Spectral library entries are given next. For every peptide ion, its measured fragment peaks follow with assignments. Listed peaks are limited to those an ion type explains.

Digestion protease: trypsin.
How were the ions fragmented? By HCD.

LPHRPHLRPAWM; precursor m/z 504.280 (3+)
(699.3730 999) y11++
(650.8465 985) y10++
(466.5845 390) y11+++
(1007.5259 282) y8
(582.3198 185) y9++
(159.0920 137) imm W
(150.0583 131) y1
(104.0529 112) imm M
(690.8593 108) y11-NH3++
(434.2327 107) y10+++
(110.0713 97) imm H
(235.1191 92) int PH
(588.3494 74) b10++
(391.2197 61) int PHR
(773.4110 59) y6
(642.3335 53) y10-NH3++
(294.1678 51) int HR
(336.1405 45) y2
(573.8056 41) y9-NH3++
(183.1498 39) a2
Confidence in the match: 99%